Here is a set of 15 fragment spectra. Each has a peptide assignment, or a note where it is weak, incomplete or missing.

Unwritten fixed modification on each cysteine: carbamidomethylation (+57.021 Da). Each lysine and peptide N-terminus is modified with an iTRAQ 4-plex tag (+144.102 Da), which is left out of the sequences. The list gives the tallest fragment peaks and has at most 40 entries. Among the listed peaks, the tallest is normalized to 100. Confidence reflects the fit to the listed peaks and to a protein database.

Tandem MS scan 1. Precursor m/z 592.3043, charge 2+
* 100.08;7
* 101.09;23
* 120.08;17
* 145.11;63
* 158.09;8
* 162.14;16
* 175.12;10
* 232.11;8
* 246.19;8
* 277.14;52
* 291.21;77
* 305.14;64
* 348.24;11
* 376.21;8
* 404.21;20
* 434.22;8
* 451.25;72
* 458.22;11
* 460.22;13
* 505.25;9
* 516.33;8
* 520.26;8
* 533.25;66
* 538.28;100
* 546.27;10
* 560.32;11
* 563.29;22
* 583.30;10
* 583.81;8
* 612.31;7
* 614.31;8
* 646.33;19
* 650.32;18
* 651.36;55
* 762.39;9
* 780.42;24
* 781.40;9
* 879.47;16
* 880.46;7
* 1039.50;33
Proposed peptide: CVEISCK
How sure: near certain, 99%
Calculated mass: 1182.5981 Da
Order not shown by the fragments: none
Peak labels:
* 100.08;7 "none"
* 101.09;23 "none"
* 120.08;17 "none"
* 145.11;63 "tag ion"
* 158.09;8 "none"
* 162.14;16 "none"
* 175.12;10 "none"
* 232.11;8 "none"
* 246.19;8 "none"
* 277.14;52 "a1"
* 291.21;77 "y1"
* 305.14;64 "b1"
* 348.24;11 "none"
* 376.21;8 "a2"
* 404.21;20 "b2"
* 434.22;8 "y2-NH3"
* 451.25;72 "y2"
* 458.22;11 "none"
* 460.22;13 "none"
* 505.25;9 "a3"
* 516.33;8 "none"
* 520.26;8 "y3-H2O"
* 533.25;66 "b3"
* 538.28;100 "y3"
* 546.27;10 "none"
* 560.32;11 "none"
* 563.29;22 "none"
* 583.30;10 "p-H2O 2+"
* 583.81;8 "none"
* 612.31;7 "none"
* 614.31;8 "none"
* 646.33;19 "b4"
* 650.32;18 "none"
* 651.36;55 "y4"
* 762.39;9 "y5-H2O"
* 780.42;24 "none"
* 781.40;9 "none"
* 879.47;16 "y6"
* 880.46;7 "none"
* 1039.50;33 "none"

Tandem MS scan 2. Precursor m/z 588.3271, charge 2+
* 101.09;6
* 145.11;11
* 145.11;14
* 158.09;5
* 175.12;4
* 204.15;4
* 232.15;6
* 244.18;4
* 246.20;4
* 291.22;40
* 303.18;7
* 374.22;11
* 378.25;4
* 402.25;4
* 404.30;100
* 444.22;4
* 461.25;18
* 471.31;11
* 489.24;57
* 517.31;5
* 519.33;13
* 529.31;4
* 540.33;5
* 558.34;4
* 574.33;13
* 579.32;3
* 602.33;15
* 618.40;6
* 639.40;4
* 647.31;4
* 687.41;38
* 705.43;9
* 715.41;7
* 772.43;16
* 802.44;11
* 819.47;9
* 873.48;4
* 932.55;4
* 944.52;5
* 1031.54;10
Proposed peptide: SAADLISQAR
How sure: near certain, 99%
Calculated mass: 1174.6428 Da
Order not shown by the fragments: Q8-A9
Peak labels:
* 101.09;6 "none"
* 145.11;11 "none"
* 145.11;14 "none"
* 158.09;5 "y1-NH3"
* 175.12;4 "y1"
* 204.15;4 "a1"
* 232.15;6 "b1"
* 244.18;4 "none"
* 246.20;4 "none"
* 291.22;40 "none"
* 303.18;7 "b2"
* 374.22;11 "b3"
* 378.25;4 "none"
* 402.25;4 "none"
* 404.30;100 "none"
* 444.22;4 "y4-NH3"
* 461.25;18 "y4"
* 471.31;11 "none"
* 489.24;57 "b4"
* 517.31;5 "none"
* 519.33;13 "none"
* 529.31;4 "none"
* 540.33;5 "none"
* 558.34;4 "none"
* 574.33;13 "y5"
* 579.32;3 "p-H2O 2+"
* 602.33;15 "b5"
* 618.40;6 "none"
* 639.40;4 "none"
* 647.31;4 "none"
* 687.41;38 "y6"
* 705.43;9 "none"
* 715.41;7 "b6"
* 772.43;16 "none"
* 802.44;11 "b7"
* 819.47;9 "none"
* 873.48;4 "y8"
* 932.55;4 "none"
* 944.52;5 "y9"
* 1031.54;10 "none"

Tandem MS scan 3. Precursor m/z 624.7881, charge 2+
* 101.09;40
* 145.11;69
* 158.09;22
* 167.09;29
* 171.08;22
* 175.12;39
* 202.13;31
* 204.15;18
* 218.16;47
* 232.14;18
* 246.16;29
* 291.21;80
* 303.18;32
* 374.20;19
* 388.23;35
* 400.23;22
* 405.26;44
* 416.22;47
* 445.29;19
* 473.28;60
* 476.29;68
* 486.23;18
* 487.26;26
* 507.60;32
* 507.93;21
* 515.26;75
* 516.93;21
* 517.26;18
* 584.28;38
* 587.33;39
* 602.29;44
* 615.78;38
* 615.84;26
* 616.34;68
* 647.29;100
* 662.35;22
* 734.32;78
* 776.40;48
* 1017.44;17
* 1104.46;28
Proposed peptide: SGPESPGSACR
How sure: very likely, 90%
Calculated mass: 1247.5686 Da
Order not shown by the fragments: G2-E4, P6-C10
Peak labels:
* 101.09;40 "none"
* 145.11;69 "tag ion"
* 158.09;22 "y1-NH3"
* 167.09;29 "none"
* 171.08;22 "none"
* 175.12;39 "y1"
* 202.13;31 "none"
* 204.15;18 "a1"
* 218.16;47 "none"
* 232.14;18 "b1"
* 246.16;29 "none"
* 291.21;80 "none"
* 303.18;32 "none"
* 374.20;19 "none"
* 388.23;35 "none"
* 400.23;22 "none"
* 405.26;44 "none"
* 416.22;47 "none"
* 445.29;19 "none"
* 473.28;60 "none"
* 476.29;68 "none"
* 486.23;18 "none"
* 487.26;26 "a4"
* 507.60;32 "none"
* 507.93;21 "none"
* 515.26;75 "b4"
* 516.93;21 "none"
* 517.26;18 "none"
* 584.28;38 "b5-H2O"
* 587.33;39 "none"
* 602.29;44 "b5"
* 615.78;38 "p-H2O 2+"
* 615.84;26 "none"
* 616.34;68 "none"
* 647.29;100 "y6"
* 662.35;22 "none"
* 734.32;78 "y7"
* 776.40;48 "none"
* 1017.44;17 "y10"
* 1104.46;28 "none"

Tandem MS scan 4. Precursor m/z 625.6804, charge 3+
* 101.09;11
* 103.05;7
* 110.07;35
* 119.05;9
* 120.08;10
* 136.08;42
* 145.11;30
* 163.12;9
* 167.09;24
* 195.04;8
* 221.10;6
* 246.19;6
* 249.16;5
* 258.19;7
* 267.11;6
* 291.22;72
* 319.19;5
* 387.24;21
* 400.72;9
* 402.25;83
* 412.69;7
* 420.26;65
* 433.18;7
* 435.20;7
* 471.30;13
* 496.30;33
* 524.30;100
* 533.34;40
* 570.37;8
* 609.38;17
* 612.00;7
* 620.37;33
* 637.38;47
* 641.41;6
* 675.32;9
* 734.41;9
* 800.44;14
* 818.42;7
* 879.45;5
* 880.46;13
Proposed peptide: LEHLYLNNNSIEK
How sure: near certain, 99%
Calculated mass: 1874.0141 Da
Order not shown by the fragments: L6-N8
Peak labels:
* 101.09;11 "none"
* 103.05;7 "none"
* 110.07;35 "immonium H"
* 119.05;9 "none"
* 120.08;10 "none"
* 136.08;42 "immonium Y"
* 145.11;30 "tag ion"
* 163.12;9 "none"
* 167.09;24 "none"
* 195.04;8 "none"
* 221.10;6 "none"
* 246.19;6 "none"
* 249.16;5 "none"
* 258.19;7 "b1"
* 267.11;6 "int EH"
* 291.22;72 "y1"
* 319.19;5 "b4 2+"
* 387.24;21 "b2"
* 400.72;9 "b5 2+"
* 402.25;83 "y2-H2O"
* 412.69;7 "none"
* 420.26;65 "y2"
* 433.18;7 "none"
* 435.20;7 "none"
* 471.30;13 "none"
* 496.30;33 "a3"
* 524.30;100 "b3"
* 533.34;40 "y3"
* 570.37;8 "none"
* 609.38;17 "a4"
* 612.00;7 "none"
* 620.37;33 "y4"
* 637.38;47 "b4"
* 641.41;6 "none"
* 675.32;9 "none"
* 734.41;9 "y5"
* 800.44;14 "b5"
* 818.42;7 "none"
* 879.45;5 "none"
* 880.46;13 "none"

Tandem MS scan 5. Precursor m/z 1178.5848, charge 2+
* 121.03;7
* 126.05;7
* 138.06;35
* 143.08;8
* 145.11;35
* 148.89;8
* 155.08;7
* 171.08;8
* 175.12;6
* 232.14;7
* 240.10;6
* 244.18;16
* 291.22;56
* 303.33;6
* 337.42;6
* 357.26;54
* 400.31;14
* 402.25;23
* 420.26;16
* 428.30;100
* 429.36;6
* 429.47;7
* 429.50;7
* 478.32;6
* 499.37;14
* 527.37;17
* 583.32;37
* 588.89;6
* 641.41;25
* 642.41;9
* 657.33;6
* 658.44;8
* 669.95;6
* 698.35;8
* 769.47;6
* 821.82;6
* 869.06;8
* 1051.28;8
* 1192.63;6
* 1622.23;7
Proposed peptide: VLAVNQENEQLM[Oxidation]EDYEK
How sure: near certain, 99%
Calculated mass: 2355.1508 Da
Order not shown by the fragments: E7-E13
Peak labels:
* 121.03;7 "none"
* 126.05;7 "none"
* 138.06;35 "none"
* 143.08;8 "none"
* 145.11;35 "none"
* 148.89;8 "none"
* 155.08;7 "none"
* 171.08;8 "none"
* 175.12;6 "none"
* 232.14;7 "none"
* 240.10;6 "none"
* 244.18;16 "b1"
* 291.22;56 "y1"
* 303.33;6 "none"
* 337.42;6 "none"
* 357.26;54 "b2"
* 400.31;14 "a3"
* 402.25;23 "y2-H2O"
* 420.26;16 "y2"
* 428.30;100 "b3"
* 429.36;6 "none"
* 429.47;7 "none"
* 429.50;7 "none"
* 478.32;6 "none"
* 499.37;14 "a4"
* 527.37;17 "b4"
* 583.32;37 "y3"
* 588.89;6 "none"
* 641.41;25 "b5"
* 642.41;9 "none"
* 657.33;6 "none"
* 658.44;8 "none"
* 669.95;6 "none"
* 698.35;8 "y4"
* 769.47;6 "b6"
* 821.82;6 "none"
* 869.06;8 "none"
* 1051.28;8 "none"
* 1192.63;6 "none"
* 1622.23;7 "none"

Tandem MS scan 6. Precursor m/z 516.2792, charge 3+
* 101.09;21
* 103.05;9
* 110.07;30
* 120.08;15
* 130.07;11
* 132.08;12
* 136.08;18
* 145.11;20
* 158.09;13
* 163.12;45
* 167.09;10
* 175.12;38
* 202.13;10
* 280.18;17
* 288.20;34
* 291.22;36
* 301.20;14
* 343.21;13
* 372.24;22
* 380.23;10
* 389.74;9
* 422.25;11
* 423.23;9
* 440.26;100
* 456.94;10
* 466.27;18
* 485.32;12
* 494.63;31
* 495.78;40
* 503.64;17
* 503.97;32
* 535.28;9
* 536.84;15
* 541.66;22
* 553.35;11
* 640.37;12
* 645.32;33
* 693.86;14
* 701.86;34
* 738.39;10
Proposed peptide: IGYSWYKGER
How sure: likely, 80%
Peak labels:
* 101.09;21 "none"
* 103.05;9 "none"
* 110.07;30 "none"
* 120.08;15 "none"
* 130.07;11 "none"
* 132.08;12 "none"
* 136.08;18 "immonium Y"
* 145.11;20 "tag ion"
* 158.09;13 "y1-NH3"
* 163.12;45 "none"
* 167.09;10 "none"
* 175.12;38 "y1"
* 202.13;10 "none"
* 280.18;17 "none"
* 288.20;34 "none"
* 291.22;36 "none"
* 301.20;14 "none"
* 343.21;13 "none"
* 372.24;22 "none"
* 380.23;10 "none"
* 389.74;9 "none"
* 422.25;11 "none"
* 423.23;9 "none"
* 440.26;100 "none"
* 456.94;10 "none"
* 466.27;18 "none"
* 485.32;12 "none"
* 494.63;31 "none"
* 495.78;40 "none"
* 503.64;17 "none"
* 503.97;32 "none"
* 535.28;9 "y7 2+"
* 536.84;15 "none"
* 541.66;22 "none"
* 553.35;11 "none"
* 640.37;12 "none"
* 645.32;33 "y9 2+"
* 693.86;14 "none"
* 701.86;34 "none"
* 738.39;10 "none"

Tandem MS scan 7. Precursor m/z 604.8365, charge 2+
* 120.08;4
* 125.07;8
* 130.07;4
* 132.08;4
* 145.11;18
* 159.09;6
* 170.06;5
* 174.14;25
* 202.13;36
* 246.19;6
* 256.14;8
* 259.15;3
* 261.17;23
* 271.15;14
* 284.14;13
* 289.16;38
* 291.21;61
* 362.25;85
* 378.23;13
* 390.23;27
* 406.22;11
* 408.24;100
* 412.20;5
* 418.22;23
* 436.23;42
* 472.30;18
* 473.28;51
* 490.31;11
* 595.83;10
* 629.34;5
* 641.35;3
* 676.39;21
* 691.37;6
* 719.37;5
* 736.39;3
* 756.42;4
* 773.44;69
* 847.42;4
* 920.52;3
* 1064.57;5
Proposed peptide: GSFPWQAK
How sure: near certain, 99%
Calculated mass: 1207.6593 Da
Order not shown by the fragments: none
Peak labels:
* 120.08;4 "immonium F"
* 125.07;8 "none"
* 130.07;4 "none"
* 132.08;4 "none"
* 145.11;18 "tag ion"
* 159.09;6 "immonium W"
* 170.06;5 "none"
* 174.14;25 "a1"
* 202.13;36 "b1"
* 246.19;6 "none"
* 256.14;8 "int PW-CO"
* 259.15;3 "none"
* 261.17;23 "a2"
* 271.15;14 "b2-H2O"
* 284.14;13 "int PW"
* 289.16;38 "b2"
* 291.21;61 "y1"
* 362.25;85 "y2"
* 378.23;13 "none"
* 390.23;27 "none"
* 406.22;11 "none"
* 408.24;100 "a3"
* 412.20;5 "int PWQ"
* 418.22;23 "b3-H2O"
* 436.23;42 "b3"
* 472.30;18 "y3-H2O"
* 473.28;51 "y3-NH3"
* 490.31;11 "y3"
* 595.83;10 "p-H2O 2+"
* 629.34;5 "none"
* 641.35;3 "none"
* 676.39;21 "y4"
* 691.37;6 "a5"
* 719.37;5 "b5"
* 736.39;3 "none"
* 756.42;4 "y5-NH3"
* 773.44;69 "y5"
* 847.42;4 "b6"
* 920.52;3 "y6"
* 1064.57;5 "none"

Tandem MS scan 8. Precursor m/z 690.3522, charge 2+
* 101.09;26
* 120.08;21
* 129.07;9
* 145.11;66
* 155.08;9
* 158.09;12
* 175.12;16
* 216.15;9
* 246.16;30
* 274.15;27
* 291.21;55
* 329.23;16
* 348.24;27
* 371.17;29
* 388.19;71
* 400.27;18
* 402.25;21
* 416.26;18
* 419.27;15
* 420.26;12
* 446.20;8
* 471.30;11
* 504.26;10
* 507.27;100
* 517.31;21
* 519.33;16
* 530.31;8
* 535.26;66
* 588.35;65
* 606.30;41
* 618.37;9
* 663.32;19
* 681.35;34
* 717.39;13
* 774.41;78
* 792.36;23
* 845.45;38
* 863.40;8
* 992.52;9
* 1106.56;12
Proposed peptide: ENFAGEATLQR
How sure: near certain, 99%
Calculated mass: 1378.6963 Da
Order not shown by the fragments: L9-Q10
Peak labels:
* 101.09;26 "none"
* 120.08;21 "immonium F"
* 129.07;9 "int AG"
* 145.11;66 "tag ion"
* 155.08;9 "none"
* 158.09;12 "y1-NH3"
* 175.12;16 "y1"
* 216.15;9 "none"
* 246.16;30 "a1"
* 274.15;27 "b1"
* 291.21;55 "none"
* 329.23;16 "none"
* 348.24;27 "none"
* 371.17;29 "b2-NH3"
* 388.19;71 "b2"
* 400.27;18 "none"
* 402.25;21 "none"
* 416.26;18 "y3"
* 419.27;15 "none"
* 420.26;12 "none"
* 446.20;8 "none"
* 471.30;11 "none"
* 504.26;10 "none"
* 507.27;100 "a3"
* 517.31;21 "y4"
* 519.33;16 "none"
* 530.31;8 "none"
* 535.26;66 "b3"
* 588.35;65 "y5"
* 606.30;41 "b4"
* 618.37;9 "none"
* 663.32;19 "b5"
* 681.35;34 "p-H2O 2+"
* 717.39;13 "y6"
* 774.41;78 "y7"
* 792.36;23 "b6"
* 845.45;38 "y8"
* 863.40;8 "b7"
* 992.52;9 "y9"
* 1106.56;12 "y10"

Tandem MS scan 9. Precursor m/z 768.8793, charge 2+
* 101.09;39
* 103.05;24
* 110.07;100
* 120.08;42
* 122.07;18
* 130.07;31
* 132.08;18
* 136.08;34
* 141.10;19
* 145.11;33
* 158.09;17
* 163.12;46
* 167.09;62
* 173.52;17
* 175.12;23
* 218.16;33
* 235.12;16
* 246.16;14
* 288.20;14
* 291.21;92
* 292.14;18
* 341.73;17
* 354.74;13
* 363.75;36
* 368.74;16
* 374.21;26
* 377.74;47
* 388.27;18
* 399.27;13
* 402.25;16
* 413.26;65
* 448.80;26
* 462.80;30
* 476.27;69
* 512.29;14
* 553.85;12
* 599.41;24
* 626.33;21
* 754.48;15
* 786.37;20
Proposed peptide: TFTAWCNSHLR
How sure: near certain, 99%
Calculated mass: 1535.7425 Da
Order not shown by the fragments: F2-W5, S8-H9
Peak labels:
* 101.09;39 "none"
* 103.05;24 "none"
* 110.07;100 "immonium H"
* 120.08;42 "immonium F"
* 122.07;18 "none"
* 130.07;31 "none"
* 132.08;18 "none"
* 136.08;34 "none"
* 141.10;19 "none"
* 145.11;33 "tag ion"
* 158.09;17 "y1-NH3"
* 163.12;46 "none"
* 167.09;62 "none"
* 173.52;17 "none"
* 175.12;23 "y1"
* 218.16;33 "a1"
* 235.12;16 "none"
* 246.16;14 "b1"
* 288.20;14 "y2"
* 291.21;92 "none"
* 292.14;18 "none"
* 341.73;17 "none"
* 354.74;13 "none"
* 363.75;36 "none"
* 368.74;16 "none"
* 374.21;26 "none"
* 377.74;47 "none"
* 388.27;18 "none"
* 399.27;13 "none"
* 402.25;16 "none"
* 413.26;65 "none"
* 448.80;26 "none"
* 462.80;30 "none"
* 476.27;69 "b3-H2O"
* 512.29;14 "y4"
* 553.85;12 "none"
* 599.41;24 "none"
* 626.33;21 "y5"
* 754.48;15 "none"
* 786.37;20 "y6"

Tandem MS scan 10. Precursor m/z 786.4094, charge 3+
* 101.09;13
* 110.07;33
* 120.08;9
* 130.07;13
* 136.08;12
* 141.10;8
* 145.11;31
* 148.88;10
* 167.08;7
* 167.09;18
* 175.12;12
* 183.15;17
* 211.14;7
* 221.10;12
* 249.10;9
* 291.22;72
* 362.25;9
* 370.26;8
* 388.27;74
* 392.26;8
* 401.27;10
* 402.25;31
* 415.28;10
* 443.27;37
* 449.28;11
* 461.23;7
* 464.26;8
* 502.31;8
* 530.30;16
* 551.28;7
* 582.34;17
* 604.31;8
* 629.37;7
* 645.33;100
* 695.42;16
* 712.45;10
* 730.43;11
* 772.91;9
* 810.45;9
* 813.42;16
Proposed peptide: LGQSDPAPLQHQMDIYQK
How sure: very likely, 90%
Calculated mass: 2356.2089 Da
Order not shown by the fragments: L1-Q3, P6-A7, P8-M13, Y16-Q17
Peak labels:
* 101.09;13 "none"
* 110.07;33 "immonium H"
* 120.08;9 "none"
* 130.07;13 "none"
* 136.08;12 "immonium Y"
* 141.10;8 "none"
* 145.11;31 "tag ion"
* 148.88;10 "none"
* 167.08;7 "none"
* 167.09;18 "none"
* 175.12;12 "none"
* 183.15;17 "int PL-CO"
* 211.14;7 "int PL"
* 221.10;12 "none"
* 249.10;9 "none"
* 291.22;72 "y1"
* 362.25;9 "none"
* 370.26;8 "none"
* 388.27;74 "none"
* 392.26;8 "none"
* 401.27;10 "y2-H2O"
* 402.25;31 "y2-NH3"
* 415.28;10 "a3"
* 443.27;37 "b3"
* 449.28;11 "none"
* 461.23;7 "none"
* 464.26;8 "none"
* 502.31;8 "a4"
* 530.30;16 "b4"
* 551.28;7 "none"
* 582.34;17 "y3"
* 604.31;8 "none"
* 629.37;7 "none"
* 645.33;100 "b5"
* 695.42;16 "y4"
* 712.45;10 "none"
* 730.43;11 "none"
* 772.91;9 "y11 2+"
* 810.45;9 "y5"
* 813.42;16 "b7"

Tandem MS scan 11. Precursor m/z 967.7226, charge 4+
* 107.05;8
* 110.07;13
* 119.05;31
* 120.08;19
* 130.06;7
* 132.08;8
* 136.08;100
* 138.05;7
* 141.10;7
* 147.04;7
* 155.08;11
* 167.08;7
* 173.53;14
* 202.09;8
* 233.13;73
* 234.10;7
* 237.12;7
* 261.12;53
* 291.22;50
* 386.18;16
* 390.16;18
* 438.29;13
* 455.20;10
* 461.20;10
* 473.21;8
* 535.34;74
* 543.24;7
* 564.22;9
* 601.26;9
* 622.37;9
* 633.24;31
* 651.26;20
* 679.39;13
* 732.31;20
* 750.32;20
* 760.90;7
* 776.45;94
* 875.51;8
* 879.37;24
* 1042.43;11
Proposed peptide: DGSCSVEYIPYEAGTYSLNVTYGGHQVPGSPFK
How sure: very likely, 90%
Calculated mass: 3866.8341 Da
Order not shown by the fragments: D1-C4, I9-Q26
Peak labels:
* 107.05;8 "none"
* 110.07;13 "immonium H"
* 119.05;31 "none"
* 120.08;19 "immonium F"
* 130.06;7 "none"
* 132.08;8 "none"
* 136.08;100 "immonium Y"
* 138.05;7 "none"
* 141.10;7 "none"
* 147.04;7 "none"
* 155.08;11 "int PG"
* 167.08;7 "none"
* 173.53;14 "none"
* 202.09;8 "none"
* 233.13;73 "int PY-CO"
* 234.10;7 "none"
* 237.12;7 "none"
* 261.12;53 "int PY"
* 291.22;50 "y1"
* 386.18;16 "b3-H2O"
* 390.16;18 "int PYE"
* 438.29;13 "y2"
* 455.20;10 "none"
* 461.20;10 "int PYEA"
* 473.21;8 "none"
* 535.34;74 "y3"
* 543.24;7 "none"
* 564.22;9 "b4"
* 601.26;9 "none"
* 622.37;9 "y4"
* 633.24;31 "b5-H2O"
* 651.26;20 "b5"
* 679.39;13 "y5"
* 732.31;20 "b6-H2O"
* 750.32;20 "b6"
* 760.90;7 "none"
* 776.45;94 "y6"
* 875.51;8 "y7"
* 879.37;24 "b7"
* 1042.43;11 "b8"

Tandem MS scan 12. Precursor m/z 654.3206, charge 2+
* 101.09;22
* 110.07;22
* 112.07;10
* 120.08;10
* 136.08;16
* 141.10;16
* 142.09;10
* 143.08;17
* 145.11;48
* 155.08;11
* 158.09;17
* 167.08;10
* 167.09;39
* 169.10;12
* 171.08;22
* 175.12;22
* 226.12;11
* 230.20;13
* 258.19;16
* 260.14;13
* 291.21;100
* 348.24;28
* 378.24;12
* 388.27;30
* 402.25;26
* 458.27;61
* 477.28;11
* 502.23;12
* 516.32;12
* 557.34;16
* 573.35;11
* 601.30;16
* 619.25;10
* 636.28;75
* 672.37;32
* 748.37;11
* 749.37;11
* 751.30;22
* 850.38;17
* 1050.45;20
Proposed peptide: IAEVDCTAER
How sure: near certain, 99%
Calculated mass: 1306.6309 Da
Order not shown by the fragments: A2-E3, C6-E9
Peak labels:
* 101.09;22 "none"
* 110.07;22 "none"
* 112.07;10 "none"
* 120.08;10 "none"
* 136.08;16 "none"
* 141.10;16 "none"
* 142.09;10 "none"
* 143.08;17 "none"
* 145.11;48 "tag ion"
* 155.08;11 "none"
* 158.09;17 "y1-NH3"
* 167.08;10 "none"
* 167.09;39 "none"
* 169.10;12 "none"
* 171.08;22 "none"
* 175.12;22 "y1"
* 226.12;11 "none"
* 230.20;13 "a1"
* 258.19;16 "b1"
* 260.14;13 "none"
* 291.21;100 "none"
* 348.24;28 "none"
* 378.24;12 "none"
* 388.27;30 "none"
* 402.25;26 "none"
* 458.27;61 "b3"
* 477.28;11 "none"
* 502.23;12 "none"
* 516.32;12 "none"
* 557.34;16 "b4"
* 573.35;11 "none"
* 601.30;16 "none"
* 619.25;10 "y5-NH3"
* 636.28;75 "y5"
* 672.37;32 "b5"
* 748.37;11 "none"
* 749.37;11 "none"
* 751.30;22 "y6"
* 850.38;17 "y7"
* 1050.45;20 "y9"

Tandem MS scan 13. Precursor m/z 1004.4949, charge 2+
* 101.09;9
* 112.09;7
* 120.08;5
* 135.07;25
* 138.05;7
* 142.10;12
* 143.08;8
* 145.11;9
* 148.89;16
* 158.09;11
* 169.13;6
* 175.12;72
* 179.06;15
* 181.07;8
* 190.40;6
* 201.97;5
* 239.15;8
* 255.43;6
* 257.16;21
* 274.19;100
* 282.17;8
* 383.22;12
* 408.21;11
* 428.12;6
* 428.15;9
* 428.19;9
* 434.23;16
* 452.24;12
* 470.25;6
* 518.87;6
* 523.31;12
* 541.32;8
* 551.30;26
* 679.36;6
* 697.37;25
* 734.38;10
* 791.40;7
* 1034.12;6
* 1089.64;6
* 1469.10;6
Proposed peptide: HTSVQTTSSGSGPFTDVR
How sure: very likely, 90%
Calculated mass: 2006.9779 Da
Order not shown by the fragments: V4-Q5, T6-S11, P13-D16
Peak labels:
* 101.09;9 "none"
* 112.09;7 "immonium R-NH3"
* 120.08;5 "immonium F"
* 135.07;25 "none"
* 138.05;7 "none"
* 142.10;12 "none"
* 143.08;8 "none"
* 145.11;9 "tag ion"
* 148.89;16 "none"
* 158.09;11 "y1-NH3"
* 169.13;6 "none"
* 175.12;72 "y1"
* 179.06;15 "none"
* 181.07;8 "none"
* 190.40;6 "none"
* 201.97;5 "none"
* 239.15;8 "none"
* 255.43;6 "none"
* 257.16;21 "y2-NH3"
* 274.19;100 "y2"
* 282.17;8 "b1"
* 383.22;12 "b2"
* 408.21;11 "none"
* 428.12;6 "none"
* 428.15;9 "none"
* 428.19;9 "none"
* 434.23;16 "none"
* 452.24;12 "b3-H2O"
* 470.25;6 "b3"
* 518.87;6 "none"
* 523.31;12 "none"
* 541.32;8 "none"
* 551.30;26 "b4-H2O"
* 679.36;6 "b5-H2O"
* 697.37;25 "b5"
* 734.38;10 "y6"
* 791.40;7 "y7"
* 1034.12;6 "none"
* 1089.64;6 "none"
* 1469.10;6 "none"

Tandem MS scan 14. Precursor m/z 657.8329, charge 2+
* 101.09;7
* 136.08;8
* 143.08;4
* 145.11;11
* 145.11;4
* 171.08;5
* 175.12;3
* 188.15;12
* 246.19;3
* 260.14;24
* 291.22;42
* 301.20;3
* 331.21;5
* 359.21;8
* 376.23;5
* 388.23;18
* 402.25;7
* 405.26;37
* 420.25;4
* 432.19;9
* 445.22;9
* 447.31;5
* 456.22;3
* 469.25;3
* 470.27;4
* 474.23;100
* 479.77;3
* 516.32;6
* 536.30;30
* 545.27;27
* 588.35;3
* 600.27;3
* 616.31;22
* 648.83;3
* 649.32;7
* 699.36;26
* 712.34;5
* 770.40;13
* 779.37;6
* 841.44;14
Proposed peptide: DVDAAYMNK
How sure: near certain, 99%
Calculated mass: 1313.6529 Da
Order not shown by the fragments: none
Peak labels:
* 101.09;7 "none"
* 136.08;8 "immonium Y"
* 143.08;4 "int AA"
* 145.11;11 "tag ion"
* 145.11;4 "none"
* 171.08;5 "none"
* 175.12;3 "none"
* 188.15;12 "none"
* 246.19;3 "none"
* 260.14;24 "b1"
* 291.22;42 "y1"
* 301.20;3 "none"
* 331.21;5 "a2"
* 359.21;8 "b2"
* 376.23;5 "none"
* 388.23;18 "y2-NH3"
* 402.25;7 "none"
* 405.26;37 "y2"
* 420.25;4 "none"
* 432.19;9 "none"
* 445.22;9 "none"
* 447.31;5 "none"
* 456.22;3 "b3-H2O"
* 469.25;3 "none"
* 470.27;4 "none"
* 474.23;100 "b3"
* 479.77;3 "none"
* 516.32;6 "none"
* 536.30;30 "y3"
* 545.27;27 "b4"
* 588.35;3 "none"
* 600.27;3 "none"
* 616.31;22 "b5"
* 648.83;3 "p-H2O 2+"
* 649.32;7 "p-NH3 2+"
* 699.36;26 "y4"
* 712.34;5 "none"
* 770.40;13 "y5"
* 779.37;6 "b6"
* 841.44;14 "y6"

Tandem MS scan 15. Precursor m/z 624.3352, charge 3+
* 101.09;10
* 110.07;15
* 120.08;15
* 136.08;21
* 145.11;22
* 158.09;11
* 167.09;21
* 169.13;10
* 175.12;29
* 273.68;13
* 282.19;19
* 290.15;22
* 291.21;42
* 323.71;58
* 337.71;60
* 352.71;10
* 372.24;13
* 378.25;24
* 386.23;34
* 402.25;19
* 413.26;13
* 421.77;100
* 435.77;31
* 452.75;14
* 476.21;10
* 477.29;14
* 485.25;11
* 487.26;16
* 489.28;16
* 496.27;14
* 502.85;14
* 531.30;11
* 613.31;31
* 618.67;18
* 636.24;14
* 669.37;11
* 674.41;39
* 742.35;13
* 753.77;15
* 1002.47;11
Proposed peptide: EKQPVTGTEGAFYR
How sure: near certain, 99%
Calculated mass: 1869.9828 Da
Order not shown by the fragments: E1-K2, T6-T8, G10-A11, F12-Y13
Peak labels:
* 101.09;10 "none"
* 110.07;15 "none"
* 120.08;15 "immonium F"
* 136.08;21 "immonium Y"
* 145.11;22 "tag ion"
* 158.09;11 "y1-NH3"
* 167.09;21 "none"
* 169.13;10 "none"
* 175.12;29 "y1"
* 273.68;13 "b2 2+"
* 282.19;19 "none"
* 290.15;22 "none"
* 291.21;42 "none"
* 323.71;58 "none"
* 337.71;60 "b3 2+"
* 352.71;10 "none"
* 372.24;13 "none"
* 378.25;24 "none"
* 386.23;34 "b4 2+"
* 402.25;19 "none"
* 413.26;13 "none"
* 421.77;100 "none"
* 435.77;31 "b5 2+"
* 452.75;14 "none"
* 476.21;10 "none"
* 477.29;14 "b6-H2O 2+"
* 485.25;11 "y3"
* 487.26;16 "none"
* 489.28;16 "none"
* 496.27;14 "none"
* 502.85;14 "none"
* 531.30;11 "none"
* 613.31;31 "y5"
* 618.67;18 "p-NH3 3+"
* 636.24;14 "none"
* 669.37;11 "none"
* 674.41;39 "b3"
* 742.35;13 "y6"
* 753.77;15 "none"
* 1002.47;11 "none"

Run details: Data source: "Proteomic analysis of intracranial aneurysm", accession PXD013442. Organism(s): Homo sapiens. Protease: trypsin. For these measurements the instrument was LTQ Orbitrap and fragmentation was done by HCD.